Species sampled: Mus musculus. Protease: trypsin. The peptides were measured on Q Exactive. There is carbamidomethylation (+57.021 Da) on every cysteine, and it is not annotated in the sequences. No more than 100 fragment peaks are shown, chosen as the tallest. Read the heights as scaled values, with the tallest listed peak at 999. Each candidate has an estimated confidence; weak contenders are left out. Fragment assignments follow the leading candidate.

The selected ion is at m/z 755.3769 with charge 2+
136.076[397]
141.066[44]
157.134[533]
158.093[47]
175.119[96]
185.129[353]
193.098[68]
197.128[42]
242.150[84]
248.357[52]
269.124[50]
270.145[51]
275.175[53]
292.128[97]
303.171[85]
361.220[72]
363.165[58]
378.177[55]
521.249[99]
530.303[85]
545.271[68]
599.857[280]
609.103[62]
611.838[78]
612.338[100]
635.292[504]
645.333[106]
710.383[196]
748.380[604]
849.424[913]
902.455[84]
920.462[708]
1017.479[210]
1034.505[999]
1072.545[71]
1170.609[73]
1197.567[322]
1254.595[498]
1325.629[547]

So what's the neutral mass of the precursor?
Applying (m/z − 1.00728) × 2 yields 1508.739 Da.

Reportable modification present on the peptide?
No reportable modification.

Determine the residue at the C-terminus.
R = arginine.

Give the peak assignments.
175.12: y1, 361.22: y3, 521.25: y4, 635.29: y5, 748.38: y6, 849.42: y7, 920.46: y8, 1034.51: y9, 1197.57: y10, 1254.60: y11, 1325.63: y12, 185.13: b2, 158.09: y1-NH3, 902.46: y8-H2O, 1017.48: y9-NH3, 157.13: a2, 242.15: internal-IAG, 292.13: internal-AGY, 136.08: imm. Y

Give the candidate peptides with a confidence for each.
{"AIAGYNATLNCSVR": "99%"}

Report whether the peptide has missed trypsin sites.
Count: 0.

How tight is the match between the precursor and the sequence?
Error -0.9 ppm vs. calculated m/z 755.3776.